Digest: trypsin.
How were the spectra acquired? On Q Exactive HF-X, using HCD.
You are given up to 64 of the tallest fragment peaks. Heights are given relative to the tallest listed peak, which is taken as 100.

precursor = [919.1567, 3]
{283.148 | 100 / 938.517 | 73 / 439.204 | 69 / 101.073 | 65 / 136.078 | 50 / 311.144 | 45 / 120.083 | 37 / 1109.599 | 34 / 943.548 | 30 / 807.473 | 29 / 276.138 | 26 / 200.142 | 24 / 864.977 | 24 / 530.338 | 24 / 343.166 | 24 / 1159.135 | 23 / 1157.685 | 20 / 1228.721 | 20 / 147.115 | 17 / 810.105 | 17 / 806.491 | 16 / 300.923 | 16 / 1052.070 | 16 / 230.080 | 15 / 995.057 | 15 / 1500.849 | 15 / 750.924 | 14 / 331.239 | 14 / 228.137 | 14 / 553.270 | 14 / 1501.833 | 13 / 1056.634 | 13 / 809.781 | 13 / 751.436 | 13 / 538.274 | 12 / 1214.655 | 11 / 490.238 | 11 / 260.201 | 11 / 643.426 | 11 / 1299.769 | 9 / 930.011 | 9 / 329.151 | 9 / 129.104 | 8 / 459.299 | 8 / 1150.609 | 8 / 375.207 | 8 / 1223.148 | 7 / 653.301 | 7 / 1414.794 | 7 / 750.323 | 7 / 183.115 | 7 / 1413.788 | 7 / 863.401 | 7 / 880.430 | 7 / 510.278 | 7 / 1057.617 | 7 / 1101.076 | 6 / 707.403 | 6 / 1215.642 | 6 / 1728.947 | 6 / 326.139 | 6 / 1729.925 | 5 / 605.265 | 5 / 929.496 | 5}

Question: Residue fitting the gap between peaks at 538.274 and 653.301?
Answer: Difference 115.027, in line with aspartate (D) (residue mass 115.027).

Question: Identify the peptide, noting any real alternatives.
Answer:
1. YFQVDNIFDLSNAATLHYIAQALK: 0.99

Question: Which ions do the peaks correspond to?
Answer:
ion	m/z
y1	147.115
y2	260.201
y3	331.239
y4	459.299
y5	530.338
y6	643.426
y7	806.491
y8	943.548
y9	1056.634
y10	1157.685
y11	1228.721
y12	1299.769
y13	1413.788
y13^2	707.403
y14	1500.849
y14^2	750.924
y15^2	807.473
y16	1728.947
y16^2	864.977
y17^2	938.517
y18^2	995.057
y19^2	1052.070
y20^2	1109.599
y21^2	1159.135
y22^2	1223.148
b2	311.144
b3	439.204
b4	538.274
b5	653.301
b7	880.430
y1-H2O	129.104
y17-NH3^2	930.011
y20-NH3^2	1101.076
y21-NH3^2	1150.609
y22-NH3^2	1214.655
b6-NH3	750.323
b7-NH3	863.401
a2	283.148
a4	510.278
int QV-CO	200.142
int QV	228.137
int DN	230.080
int FQ	276.138
int VDN	329.151
int QVD	343.166
int FQV	375.207
int FQVD	490.238
Imm-Q	101.073
Imm-F	120.083
Imm-Y	136.078
y13 isotope	1414.794

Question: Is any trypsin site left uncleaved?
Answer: Zero.